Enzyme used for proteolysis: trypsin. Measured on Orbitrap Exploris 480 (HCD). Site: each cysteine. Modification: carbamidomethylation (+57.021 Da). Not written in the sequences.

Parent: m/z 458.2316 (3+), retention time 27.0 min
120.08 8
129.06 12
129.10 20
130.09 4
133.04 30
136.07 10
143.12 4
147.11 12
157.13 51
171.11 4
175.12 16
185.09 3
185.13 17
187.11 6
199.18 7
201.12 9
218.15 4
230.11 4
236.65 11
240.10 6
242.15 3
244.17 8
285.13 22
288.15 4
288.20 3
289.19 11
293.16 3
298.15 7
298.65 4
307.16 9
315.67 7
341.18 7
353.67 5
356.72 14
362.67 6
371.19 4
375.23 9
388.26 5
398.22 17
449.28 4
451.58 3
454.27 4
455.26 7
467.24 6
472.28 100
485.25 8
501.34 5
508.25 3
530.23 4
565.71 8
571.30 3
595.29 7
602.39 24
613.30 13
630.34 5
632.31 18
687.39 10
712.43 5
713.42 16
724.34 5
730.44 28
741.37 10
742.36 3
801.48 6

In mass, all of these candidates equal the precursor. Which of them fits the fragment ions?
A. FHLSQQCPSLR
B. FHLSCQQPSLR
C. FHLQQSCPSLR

Best fit: A
For the b and y ions, the match counts are 13 for A, 9 for B and 11 for C.

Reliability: 99%
Fragment assignments:
* 120.08 = immonium F
* 133.04 = immonium C(cam)
* 175.12 = y1
* 185.09 = internal-PS
* 201.12 = internal-LS
* 236.65 = y4(2+)
* 285.13 = b2
* 288.20 = y2
* 298.15 = b5-H2O(2+)
* 298.65 = b5-NH3(2+)
* 307.16 = b5(2+)
* 362.67 = b6-NH3(2+)
* 371.19 = b6(2+)
* 375.23 = y3
* 398.22 = b3
* 454.27 = y4-H2O
* 455.26 = y4-NH3
* 467.24 = b4-H2O
* 472.28 = y4
* 485.25 = b4
* 595.29 = b5-H2O
* 613.30 = b5
* 632.31 = y5
* 724.34 = b6-NH3
* 741.37 = b6
* 742.36 = y6-H2O